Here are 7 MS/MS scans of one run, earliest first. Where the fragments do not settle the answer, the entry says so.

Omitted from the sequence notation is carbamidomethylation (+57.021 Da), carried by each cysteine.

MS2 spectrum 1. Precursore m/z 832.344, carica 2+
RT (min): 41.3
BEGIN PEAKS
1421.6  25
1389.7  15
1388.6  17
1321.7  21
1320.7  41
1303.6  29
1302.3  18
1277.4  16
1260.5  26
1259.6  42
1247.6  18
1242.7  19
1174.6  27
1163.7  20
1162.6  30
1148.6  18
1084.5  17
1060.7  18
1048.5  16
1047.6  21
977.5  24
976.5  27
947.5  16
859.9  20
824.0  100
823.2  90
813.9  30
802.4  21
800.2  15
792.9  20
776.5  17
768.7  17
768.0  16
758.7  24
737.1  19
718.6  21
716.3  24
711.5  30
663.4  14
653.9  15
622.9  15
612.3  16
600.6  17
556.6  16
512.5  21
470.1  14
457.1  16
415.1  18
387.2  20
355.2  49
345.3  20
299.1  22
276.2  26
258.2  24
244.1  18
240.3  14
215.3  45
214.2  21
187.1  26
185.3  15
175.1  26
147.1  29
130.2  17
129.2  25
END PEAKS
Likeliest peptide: ELGSECGIEFDEEK with a sodium ion in place of a proton (+21.982 Da); the site is not settled (0.55)
Fragment annotation:
  147.1 y1
  276.2 y2
  1148.6 y9
  1277.4 y10
  1421.6 y12
  711.5 y12++
  768.0 y13++
  387.2 b4
  1259.6 b11
  1388.6 b12
  129.2 y1-H2O
  258.2 y2-H2O
  215.3 a2
  823.2 precursor-H2O++
  1260.5 b11 13C
  1389.7 b12 13C

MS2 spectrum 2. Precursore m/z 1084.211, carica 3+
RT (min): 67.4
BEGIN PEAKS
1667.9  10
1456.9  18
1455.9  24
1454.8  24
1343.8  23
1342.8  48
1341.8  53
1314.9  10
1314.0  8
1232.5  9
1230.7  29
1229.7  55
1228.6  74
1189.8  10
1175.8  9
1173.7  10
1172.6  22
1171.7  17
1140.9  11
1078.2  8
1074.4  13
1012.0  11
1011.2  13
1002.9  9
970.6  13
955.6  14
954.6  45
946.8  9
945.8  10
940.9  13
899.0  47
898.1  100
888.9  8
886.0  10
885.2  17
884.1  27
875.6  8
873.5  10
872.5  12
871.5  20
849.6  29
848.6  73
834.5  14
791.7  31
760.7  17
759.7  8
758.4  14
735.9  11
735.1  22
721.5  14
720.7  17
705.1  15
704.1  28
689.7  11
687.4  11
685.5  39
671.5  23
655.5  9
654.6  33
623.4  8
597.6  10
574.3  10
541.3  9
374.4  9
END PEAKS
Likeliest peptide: ADSDPHGPHTCGHVLNVIIGSNVLALAEAQR isolated at M+2 (0.70) / ADSDPHGPHTCGHVLNVIIGSN(+0.98)VLALAEAQR isolated at M+1 (0.20) / ADSDPHGPHTCGHVLN(+0.98)VIIGSNVLALAEAQR isolated at M+1 (0.10)
The 1 Da shift has two readings: isotope or deamidation.
Fragment annotation, assuming the first:
  374.4 y3
  574.3 y5
  687.4 y6
  758.4 y7
  871.5 y8
  970.6 y9
  1171.7 y11
  1228.6 y12
  1341.8 y13
  671.5 y13++
  1454.8 y14
  1667.9 y16
  834.5 y16++
  940.9 y18++
  1314.0 y25++
  623.4 b6
  1232.5 b12
  685.5 b13++
  735.1 b14++
  791.7 b15++
  848.6 b16++
  898.1 b17++
  954.6 b18++
  1011.2 b19++
  760.7 b22+++
  1189.8 b23++
  888.9 b17-H2O++
  872.5 y8 13C
  1229.7 y12 13C
  1342.8 y13 13C
  1455.9 y14 13C

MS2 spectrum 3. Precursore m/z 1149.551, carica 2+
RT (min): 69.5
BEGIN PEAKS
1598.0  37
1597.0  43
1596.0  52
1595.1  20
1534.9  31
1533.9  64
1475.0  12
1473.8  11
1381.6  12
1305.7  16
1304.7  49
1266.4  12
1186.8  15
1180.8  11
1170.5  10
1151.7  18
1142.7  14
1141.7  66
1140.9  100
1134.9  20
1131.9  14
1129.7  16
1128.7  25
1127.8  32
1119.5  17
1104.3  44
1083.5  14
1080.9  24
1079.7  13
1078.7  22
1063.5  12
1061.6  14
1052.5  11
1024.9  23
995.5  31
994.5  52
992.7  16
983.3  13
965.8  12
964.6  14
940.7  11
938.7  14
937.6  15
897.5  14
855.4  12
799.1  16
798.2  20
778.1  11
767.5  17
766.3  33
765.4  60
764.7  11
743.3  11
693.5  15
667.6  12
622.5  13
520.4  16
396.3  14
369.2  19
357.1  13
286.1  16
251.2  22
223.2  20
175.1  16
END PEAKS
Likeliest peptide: HLYTLDGGDIINALCFSPNR with a sodium ion in place of a proton (+21.982 Da); the site is not settled (0.40)
Fragment annotation:
  175.1 y1
  964.6 y8
  1078.7 y9
  1304.7 y11
  1533.9 y14
  251.2 b2
  765.4 b6
  994.5 b9
  369.2 y3-NH3
  1061.6 y9-NH3
  396.3 b3-H2O
  223.2 a2
  1140.9 precursor-H2O++
  766.3 b6 13C
  995.5 b9 13C
  1079.7 y9 13C
  1305.7 y11 13C
  1534.9 y14 13C

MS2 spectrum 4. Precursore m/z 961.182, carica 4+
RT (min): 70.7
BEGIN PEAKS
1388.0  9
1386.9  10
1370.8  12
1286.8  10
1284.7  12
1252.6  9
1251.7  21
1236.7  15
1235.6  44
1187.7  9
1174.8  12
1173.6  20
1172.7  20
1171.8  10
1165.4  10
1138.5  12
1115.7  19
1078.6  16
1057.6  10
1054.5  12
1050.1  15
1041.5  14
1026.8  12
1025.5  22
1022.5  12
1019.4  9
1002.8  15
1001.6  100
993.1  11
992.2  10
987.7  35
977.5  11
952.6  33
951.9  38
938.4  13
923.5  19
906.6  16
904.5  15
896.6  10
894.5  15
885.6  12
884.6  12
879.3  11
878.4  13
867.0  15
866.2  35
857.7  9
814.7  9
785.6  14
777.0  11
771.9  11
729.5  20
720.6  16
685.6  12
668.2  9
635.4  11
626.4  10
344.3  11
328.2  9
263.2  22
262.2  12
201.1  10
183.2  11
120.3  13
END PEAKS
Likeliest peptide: AFITHAGSHGVYESICN(+0.98)GVPMVM(+15.99)MPLFGDQMDNAK (0.35) / AFITHAGSHGVYESICN(+0.98)GVPMVMM(+15.99)PLFGDQMDNAK (0.30) / AFITHAGSHGVYESICN(+0.98)GVPM(+15.99)VMMPLFGDQMDNAK (0.10) / AFITHAGSHGVYESICN(+0.98)GVPMVMMPLFGDQM(+15.99)DNAK (0.10)
Too few site-determining ions to place the modification firmly.
Fragment annotation, assuming the first:
  878.4 y8
  1025.5 y9
  1138.5 y10
  1235.6 y11
  785.6 b8
  1078.6 b11
  1370.8 b13
  729.5 b14++
  866.2 b16++
  923.5 b17++
  951.9 b18++
  1001.6 b19++
  668.2 b19+++
  1050.1 b20++
  1115.7 b21++
  904.5 b9-H2O
  894.5 a9
  201.1 b2-H2O or y2-NH3
  120.3 Imm-F

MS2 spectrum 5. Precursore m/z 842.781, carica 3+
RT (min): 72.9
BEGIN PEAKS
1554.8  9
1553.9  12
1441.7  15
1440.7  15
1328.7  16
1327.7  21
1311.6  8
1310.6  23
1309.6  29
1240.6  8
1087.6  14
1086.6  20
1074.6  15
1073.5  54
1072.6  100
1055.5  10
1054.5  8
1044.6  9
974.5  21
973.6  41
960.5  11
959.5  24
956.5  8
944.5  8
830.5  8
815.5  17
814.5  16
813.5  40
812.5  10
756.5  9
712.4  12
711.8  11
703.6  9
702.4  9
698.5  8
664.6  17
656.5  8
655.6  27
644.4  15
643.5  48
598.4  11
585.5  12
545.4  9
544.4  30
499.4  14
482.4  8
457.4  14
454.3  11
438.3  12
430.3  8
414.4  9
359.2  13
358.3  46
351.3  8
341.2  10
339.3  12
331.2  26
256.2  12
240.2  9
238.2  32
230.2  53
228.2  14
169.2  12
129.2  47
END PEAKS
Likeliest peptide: KEPVFNDELPASILCGIVSVKPN (0.99)
Fragment annotation:
  358.3 y3
  457.4 y4
  544.4 y5
  643.5 y6
  756.5 y7
  813.5 y8
  973.6 y9
  1086.6 y10
  454.3 b4
  830.5 b7
  959.5 b8
  1072.6 b9
  585.5 b10++
  1240.6 b11
  1327.7 b12
  664.6 b12++
  1440.7 b13
  1553.9 b14
  341.2 y3-NH3
  956.5 y9-NH3
  240.2 b2-H2O
  698.5 b6-NH3
  1054.5 b9-H2O
  1055.5 b9-NH3
  1309.6 b12-H2O
  655.6 b12-H2O++
  1044.6 a9
  230.2 y2 or a2
  359.2 y3 13C
  545.4 y5 13C
  644.4 y6 13C
  814.5 y8 13C
  960.5 b8 13C
  974.5 y9 13C
  1073.5 b9 13C
  1087.6 y10 13C
  1310.6 b12-H2O 13C
  1328.7 b12 13C
  1441.7 b13 13C
  1554.8 b14 13C

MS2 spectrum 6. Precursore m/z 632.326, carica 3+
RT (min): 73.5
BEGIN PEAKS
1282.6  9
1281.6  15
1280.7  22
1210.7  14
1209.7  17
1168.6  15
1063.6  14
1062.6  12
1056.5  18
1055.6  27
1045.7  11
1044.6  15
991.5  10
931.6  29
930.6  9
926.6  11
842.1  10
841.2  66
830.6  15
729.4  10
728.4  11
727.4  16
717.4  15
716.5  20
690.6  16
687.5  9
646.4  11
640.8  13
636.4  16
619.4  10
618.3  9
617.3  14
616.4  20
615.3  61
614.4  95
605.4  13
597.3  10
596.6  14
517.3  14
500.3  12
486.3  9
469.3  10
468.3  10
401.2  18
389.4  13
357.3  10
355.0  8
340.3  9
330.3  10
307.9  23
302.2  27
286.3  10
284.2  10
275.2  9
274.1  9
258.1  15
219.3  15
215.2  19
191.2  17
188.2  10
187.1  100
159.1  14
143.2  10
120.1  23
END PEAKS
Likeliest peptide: TIDWVAFAEIIPQNQK, carrying a sodium ion in place of a proton (+21.982 Da) at an undetermined site (0.90)
Fragment annotation:
  275.2 y2
  389.4 y3
  517.3 y4
  614.4 y5
  307.9 y5++
  727.4 y6
  991.5 y8
  1062.6 y9
  1209.7 y10
  605.4 y10++
  1280.7 y11
  690.6 y12++
  841.2 y14++
  215.2 b2
  330.3 b3
  1055.6 b9
  1168.6 b10
  258.1 y2-NH3
  500.3 y4-NH3
  1044.6 y9-H2O
  187.1 a2
  302.2 a3
  120.1 Imm-F
  159.1 Imm-W
  1045.7 y9-H2O 13C
  1056.5 b9 13C
  1210.7 y10 13C

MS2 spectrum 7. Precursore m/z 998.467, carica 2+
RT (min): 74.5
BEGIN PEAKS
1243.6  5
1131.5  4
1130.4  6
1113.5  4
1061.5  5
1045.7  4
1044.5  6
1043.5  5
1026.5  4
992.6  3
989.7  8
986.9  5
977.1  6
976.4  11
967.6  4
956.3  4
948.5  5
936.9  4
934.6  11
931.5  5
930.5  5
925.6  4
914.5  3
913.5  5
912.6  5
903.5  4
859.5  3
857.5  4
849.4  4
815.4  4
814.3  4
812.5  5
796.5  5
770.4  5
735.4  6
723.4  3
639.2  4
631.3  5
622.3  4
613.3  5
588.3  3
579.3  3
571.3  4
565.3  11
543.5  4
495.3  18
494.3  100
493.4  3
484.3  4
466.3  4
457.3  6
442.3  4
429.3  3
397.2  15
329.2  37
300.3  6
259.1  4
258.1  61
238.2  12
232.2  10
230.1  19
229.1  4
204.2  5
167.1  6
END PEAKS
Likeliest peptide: GGNASNSCTVLSLLGAPCAF (0.99)
Fragment annotation:
  397.2 y3
  494.3 y4
  565.3 y5
  622.3 y6
  735.4 y7
  229.1 b3
  300.3 b4
  588.3 b7
  849.4 b9
  948.5 b10
  1061.5 b11
  484.3 b6-NH3
  571.3 b7-NH3
  930.5 b10-H2O
  1043.5 b11-H2O
  1044.5 b11-NH3
  1243.6 b13-H2O
  989.7 precursor-H2O++
  495.3 y4 13C
  1045.7 b11-NH3 13C

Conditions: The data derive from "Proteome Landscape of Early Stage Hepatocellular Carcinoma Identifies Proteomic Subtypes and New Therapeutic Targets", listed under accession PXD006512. The material is from Homo sapiens. Proteomic profiling of tumor and paired non-tumor liver tissues from patients with early-stage hepatocellular carcinoma, used to define proteomic subtypes with different clinical outcomes and candidate therapeutic targets. Each sample was pre-fractionated and analysed label-free. Digested with trypsin. Spectra were recorded on Orbitrap Fusion using HCD fragmentation. Fragment masses are of low resolution, good to about 0.5 m/z.